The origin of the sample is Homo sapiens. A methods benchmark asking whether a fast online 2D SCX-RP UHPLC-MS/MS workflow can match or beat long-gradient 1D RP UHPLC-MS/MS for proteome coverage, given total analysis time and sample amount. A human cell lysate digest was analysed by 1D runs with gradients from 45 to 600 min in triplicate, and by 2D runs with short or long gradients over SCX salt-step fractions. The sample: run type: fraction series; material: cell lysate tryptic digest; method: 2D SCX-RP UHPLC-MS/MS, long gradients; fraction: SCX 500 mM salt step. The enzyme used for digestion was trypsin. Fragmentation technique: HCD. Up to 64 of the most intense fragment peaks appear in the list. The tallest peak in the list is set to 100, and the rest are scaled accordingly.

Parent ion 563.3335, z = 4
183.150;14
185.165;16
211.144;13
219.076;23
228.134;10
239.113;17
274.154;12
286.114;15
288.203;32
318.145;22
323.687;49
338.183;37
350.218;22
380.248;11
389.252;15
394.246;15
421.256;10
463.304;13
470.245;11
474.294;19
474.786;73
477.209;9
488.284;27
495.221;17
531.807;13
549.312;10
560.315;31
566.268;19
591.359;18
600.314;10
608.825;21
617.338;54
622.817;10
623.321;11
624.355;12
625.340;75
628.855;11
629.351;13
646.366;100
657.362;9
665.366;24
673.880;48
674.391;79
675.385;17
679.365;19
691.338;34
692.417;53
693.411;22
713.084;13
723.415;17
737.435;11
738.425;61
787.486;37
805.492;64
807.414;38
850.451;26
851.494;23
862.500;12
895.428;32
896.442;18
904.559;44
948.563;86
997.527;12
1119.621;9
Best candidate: LVHLQTLVLNGNPLLHAQ(+0.98)LR
Est. probability: 99%
Mods: deamidation on Q18
Calculated monoisotopic mass: 2249.3008 Da
Mass error: +1.8 ppm
Explained intensity: 59%
Taxon: Homo sapiens
Precursor neutral mass: 2249.305 Da
Annotation: 948.563 y8 | 674.391 b6-H2O | 625.340 y5 | 474.786 y8^2+ | 805.492 b7 | 738.425 y6 | 617.338 y11^2+ | 692.417 b6 | 673.880 y12^2+ | 904.559 b8 | 787.486 b7-H2O | 288.203 y2 | 560.315 y10^2+ | 488.284 y4 | 665.366 y12-NH3^2+ | 350.218 b3 | 608.825 y11-NH3^2+ | 591.359 b5 | 723.415 y13^2+ | 675.385 b6-NH3 | 185.165 a2 | 394.246 b7-H2O^2+ | 286.114 NGN internal | 183.150 PL-CO internal | 713.084 y19^3+ | 463.304 b4 | 531.807 y9^2+ | 211.144 PL internal | 228.134 LN internal | 1119.621 y10